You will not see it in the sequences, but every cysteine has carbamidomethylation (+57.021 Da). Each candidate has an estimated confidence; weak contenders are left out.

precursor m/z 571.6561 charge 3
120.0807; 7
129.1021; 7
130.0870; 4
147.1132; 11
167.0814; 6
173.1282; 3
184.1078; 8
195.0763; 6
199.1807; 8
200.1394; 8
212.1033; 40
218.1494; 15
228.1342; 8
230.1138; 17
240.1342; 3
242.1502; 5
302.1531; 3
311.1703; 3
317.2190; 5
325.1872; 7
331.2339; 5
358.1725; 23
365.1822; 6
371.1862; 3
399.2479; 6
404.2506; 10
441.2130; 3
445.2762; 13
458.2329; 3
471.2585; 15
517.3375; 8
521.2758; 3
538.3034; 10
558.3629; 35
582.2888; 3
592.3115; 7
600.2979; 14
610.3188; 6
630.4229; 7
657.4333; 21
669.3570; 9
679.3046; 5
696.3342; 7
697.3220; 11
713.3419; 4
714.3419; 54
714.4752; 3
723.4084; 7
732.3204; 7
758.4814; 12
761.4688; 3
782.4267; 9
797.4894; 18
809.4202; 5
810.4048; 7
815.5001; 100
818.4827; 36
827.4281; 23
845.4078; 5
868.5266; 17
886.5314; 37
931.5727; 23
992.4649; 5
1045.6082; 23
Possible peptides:
1) TQQLENLAGTVLNIAK (confidence 99%)
Elemental formula: C74H129N21O25
Theoretical neutral mass: 1711.9468 Da
Precursor error: -0.2 ppm
From protein: Glutathione S-transferase C-terminal domain-containing protein homolog (LOC113508878, A0A7E5X3N4)
Organism: Trichoplusia ni
Precursor neutral mass: 1711.946 Da
Labelled peaks:
m/z 129.1021: y1-H2O
m/z 130.0870: y1-NH3
m/z 147.1132: y1
m/z 200.1394: y2-H2O
m/z 212.1033: b2-H2O
m/z 218.1494: y2
m/z 228.1342: int NL
m/z 230.1138: b2
m/z 242.1502: int QL
m/z 331.2339: y3
m/z 358.1725: b3
m/z 399.2479: y8-H2O++
m/z 445.2762: y4
m/z 471.2585: b4
m/z 558.3629: y5
m/z 582.2888: b5-H2O
m/z 600.2979: b5
m/z 657.4333: y6
m/z 696.3342: b6-H2O
m/z 697.3220: b6-NH3
m/z 714.3419: b6
m/z 758.4814: y7
m/z 797.4894: y8-H2O
m/z 809.4202: b7-H2O
m/z 810.4048: b7-NH3
m/z 815.5001: y8
m/z 827.4281: b7
m/z 868.5266: y9-H2O
m/z 886.5314: y9

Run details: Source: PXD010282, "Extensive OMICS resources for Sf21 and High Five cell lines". Species listed for the study: Spodoptera frugiperda and Trichoplusia ni. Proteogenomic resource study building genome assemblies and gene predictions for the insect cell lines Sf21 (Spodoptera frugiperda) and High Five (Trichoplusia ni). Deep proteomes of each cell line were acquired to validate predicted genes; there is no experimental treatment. Sample details: strain: High Five; material: cells; extract: tryptic peptides, high pH reversed-phase prefractionated; method: MaxQuant Andromeda peak list, HCD FTMS. Protease: trypsin. Multiply charged fragments may be listed at their singly charged m/z, since the data were charge-deconvoluted.